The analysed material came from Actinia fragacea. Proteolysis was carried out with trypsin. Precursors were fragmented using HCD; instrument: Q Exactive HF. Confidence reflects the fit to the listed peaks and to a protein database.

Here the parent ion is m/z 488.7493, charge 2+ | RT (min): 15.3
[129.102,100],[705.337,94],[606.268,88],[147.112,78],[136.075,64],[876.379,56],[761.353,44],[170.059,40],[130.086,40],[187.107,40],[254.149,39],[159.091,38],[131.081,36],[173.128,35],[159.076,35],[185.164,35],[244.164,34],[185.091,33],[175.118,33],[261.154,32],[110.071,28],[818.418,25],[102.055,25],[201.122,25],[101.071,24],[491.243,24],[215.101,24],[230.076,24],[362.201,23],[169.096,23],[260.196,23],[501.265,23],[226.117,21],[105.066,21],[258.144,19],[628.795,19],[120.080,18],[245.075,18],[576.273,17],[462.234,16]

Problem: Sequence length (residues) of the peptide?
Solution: It has 9 residues.

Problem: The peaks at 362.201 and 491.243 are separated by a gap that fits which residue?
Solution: Gap of 129.042 observed, consistent with residue mass 129.043 for glutamate (E).

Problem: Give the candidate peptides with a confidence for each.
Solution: ASLVDETNK
P(correct): 0.99

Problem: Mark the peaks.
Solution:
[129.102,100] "y(1)-H2O",[705.337,94] "y(6)",[606.268,88] "y(5)",[147.112,78] "y(1)",[136.075,64] "?",[876.379,56] "?",[761.353,44] "?",[170.059,40] "?",[130.086,40] "y(1)-NH3",[187.107,40] "?",[254.149,39] "b(3)-H2O",[159.091,38] "?",[131.081,36] "a(2)",[173.128,35] "?",[159.076,35] "b(2)",[185.164,35] "?",[244.164,34] "a(3)",[185.091,33] "?",[175.118,33] "?",[261.154,32] "y(2)",[110.071,28] "?",[818.418,25] "y(7)",[102.055,25] "imm E",[201.122,25] "?",[101.071,24] "?",[491.243,24] "y(4)",[215.101,24] "?",[230.076,24] "?",[362.201,23] "y(3)",[169.096,23] "?",[260.196,23] "?",[501.265,23] "?",[226.117,21] "?",[105.066,21] "?",[258.144,19] "?",[628.795,19] "?",[120.080,18] "?",[245.075,18] "?",[576.273,17] "?",[462.234,16] "?"

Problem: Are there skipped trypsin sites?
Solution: None.

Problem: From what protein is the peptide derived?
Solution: Cilia- and flagella-associated protein 410-like (LOC116294672, A0A6P8HP66, Actinia tenebrosa), residues 195 to 203.